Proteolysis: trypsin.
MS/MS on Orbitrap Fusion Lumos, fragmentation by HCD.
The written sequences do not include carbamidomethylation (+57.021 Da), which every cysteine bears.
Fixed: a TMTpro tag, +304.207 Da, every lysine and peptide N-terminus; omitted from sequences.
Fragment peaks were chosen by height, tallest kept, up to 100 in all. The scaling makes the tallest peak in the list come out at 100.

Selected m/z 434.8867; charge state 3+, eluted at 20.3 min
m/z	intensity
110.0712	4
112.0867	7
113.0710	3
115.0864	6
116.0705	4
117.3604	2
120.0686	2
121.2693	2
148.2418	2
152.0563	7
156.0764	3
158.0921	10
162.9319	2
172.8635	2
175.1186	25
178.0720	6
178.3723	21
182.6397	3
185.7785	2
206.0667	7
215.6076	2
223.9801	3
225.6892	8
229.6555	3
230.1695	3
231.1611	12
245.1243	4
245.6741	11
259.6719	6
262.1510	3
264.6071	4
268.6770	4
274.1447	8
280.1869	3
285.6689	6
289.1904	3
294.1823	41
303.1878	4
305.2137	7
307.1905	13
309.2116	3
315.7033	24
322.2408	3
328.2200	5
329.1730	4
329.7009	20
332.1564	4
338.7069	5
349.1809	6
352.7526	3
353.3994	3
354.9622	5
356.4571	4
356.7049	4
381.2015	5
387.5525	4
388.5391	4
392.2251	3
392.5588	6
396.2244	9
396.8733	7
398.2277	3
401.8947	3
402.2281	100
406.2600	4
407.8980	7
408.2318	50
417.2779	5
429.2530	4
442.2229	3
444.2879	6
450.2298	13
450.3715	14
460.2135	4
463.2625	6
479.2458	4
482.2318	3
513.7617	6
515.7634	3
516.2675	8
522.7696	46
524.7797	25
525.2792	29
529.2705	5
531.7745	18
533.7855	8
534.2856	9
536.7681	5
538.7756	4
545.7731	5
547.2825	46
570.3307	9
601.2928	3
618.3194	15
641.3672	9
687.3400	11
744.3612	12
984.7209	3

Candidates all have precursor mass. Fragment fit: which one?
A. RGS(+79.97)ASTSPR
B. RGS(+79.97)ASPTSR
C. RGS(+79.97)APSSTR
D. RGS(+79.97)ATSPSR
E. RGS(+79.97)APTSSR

E (RGS(+79.97)APTSSR). Matched b and y fragment ions: 6 for A, 7 for B, 7 for C, 7 for D and 9 for E.

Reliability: very high
Annotated peaks:
112.0867  R-NH3 immonium
158.0921  y1-NH3
175.1186  y1
231.1611  b1 2+
245.1243  y2-NH3
259.6719  b2 2+
262.1510  y2
274.1447  y5 2+
294.1823  b3-H3PO4 2+
305.2137  tag ion
329.7009  b4-H3PO4 2+
332.1564  y3-NH3
349.1809  y3
402.2281  parent-H3PO4 3+
450.2298  y4
529.2705  y5-H2O
547.2825  y5
601.2928  y6-NH3
618.3194  y6
687.3400  y7-H3PO4
744.3612  y8-H3PO4